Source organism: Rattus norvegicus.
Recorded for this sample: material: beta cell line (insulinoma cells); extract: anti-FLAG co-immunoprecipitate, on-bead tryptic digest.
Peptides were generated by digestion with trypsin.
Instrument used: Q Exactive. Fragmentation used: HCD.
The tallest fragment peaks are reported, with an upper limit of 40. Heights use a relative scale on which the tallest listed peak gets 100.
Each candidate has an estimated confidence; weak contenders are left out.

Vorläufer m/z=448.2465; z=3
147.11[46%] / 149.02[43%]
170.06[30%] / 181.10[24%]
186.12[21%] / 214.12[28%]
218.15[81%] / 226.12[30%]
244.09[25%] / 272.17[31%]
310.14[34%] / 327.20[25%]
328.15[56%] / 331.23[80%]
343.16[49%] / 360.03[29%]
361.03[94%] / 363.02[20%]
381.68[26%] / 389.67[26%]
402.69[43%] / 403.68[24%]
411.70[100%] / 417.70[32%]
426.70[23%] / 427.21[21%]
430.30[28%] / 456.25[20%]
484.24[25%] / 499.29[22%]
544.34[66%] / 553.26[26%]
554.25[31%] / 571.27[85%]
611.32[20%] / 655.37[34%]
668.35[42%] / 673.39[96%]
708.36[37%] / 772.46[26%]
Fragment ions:
y1 147.11
y2 218.15
y3 331.23
y4 430.30
y5 544.34
y6 673.39
y7 772.46
b5 571.27
y6-H2O 655.37
b2-H2O 226.12
b5-H2O 553.26
b5-NH3 554.25
int(PTE-H2O) 310.14
int(KPT) 327.20
int(PTE) 328.15
int(VEN) 343.16
int(KPTE) 456.25
Candidates, best first:
* DKPTEVENVLAK: very high, 99%
Molecular formula: C58H99N15O21
Monoisotopic mass: 1341.7140 Da
Explained intensity: 51%
Bond coverage: 7 of 11
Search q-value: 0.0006
Protein match: Isoform 4 of 6-phosphofructo-2-kinase/fructose-2,6-bisphosphatase 2 (Pfkfb2, Q9JJH5-4)
Location: 450-461
Order not shown by the fragments: D1-E5